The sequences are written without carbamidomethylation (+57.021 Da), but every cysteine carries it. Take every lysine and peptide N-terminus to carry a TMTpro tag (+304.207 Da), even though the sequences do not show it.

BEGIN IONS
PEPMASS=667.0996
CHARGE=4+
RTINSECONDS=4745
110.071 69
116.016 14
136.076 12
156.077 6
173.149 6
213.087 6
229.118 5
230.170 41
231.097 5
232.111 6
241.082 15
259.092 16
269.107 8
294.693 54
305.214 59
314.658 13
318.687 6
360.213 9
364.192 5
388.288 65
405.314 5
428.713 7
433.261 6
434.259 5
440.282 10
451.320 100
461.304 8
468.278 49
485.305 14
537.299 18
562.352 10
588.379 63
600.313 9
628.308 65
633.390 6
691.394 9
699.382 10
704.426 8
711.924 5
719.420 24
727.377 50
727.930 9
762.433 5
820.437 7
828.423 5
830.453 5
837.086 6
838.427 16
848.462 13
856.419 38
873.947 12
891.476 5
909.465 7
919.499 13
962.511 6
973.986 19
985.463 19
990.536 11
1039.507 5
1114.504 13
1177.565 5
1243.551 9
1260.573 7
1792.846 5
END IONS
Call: YCVEEEEKAAEMHK (99%)
Precursor error: -0.6 ppm
Intensity explained: 76%
Cleavages seen: 13 of 13
Observed mass: 2664.369 Da
Residues the ladder does not order: none
Fragment ions: imm. H at 110.071, imm. Y at 136.076, int(VE) at 229.118, int(EE-CO) at 231.097, int(EE-H2O) at 241.082, int(EE) at 259.092, int(MH) at 269.107, y2++ at 294.693, whole tag at 305.214, y3++ at 360.213, a1 at 440.282, y1 at 451.320, b1 at 468.278, int(EK) at 562.352, y2 at 588.379, a2 at 600.313, b2 at 628.308, int(EKA) at 633.390, int(EEK) at 691.394, a3 at 699.382, int(EKAA) at 704.426, y7++ at 711.924, y3 at 719.420, b3 at 727.377, int(EEKA) at 762.433, int(EEEK) at 820.437, a4 at 828.423, y4-H2O at 830.453, b8++ at 838.427, y4 at 848.462, b4 at 856.419, b9++ at 873.947, b10++ at 909.465, y5 at 919.499, b11++ at 973.986, b5 at 985.463, y6 at 990.536, b12++ at 1039.507, b6 at 1114.504, b7 at 1243.551

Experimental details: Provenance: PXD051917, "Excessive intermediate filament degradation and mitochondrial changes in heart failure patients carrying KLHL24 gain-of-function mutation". Taxon: Homo sapiens. Enzymatic digestion was performed using trypsin. Mass spectrometer Orbitrap Exploris 480, fragmentation HCD.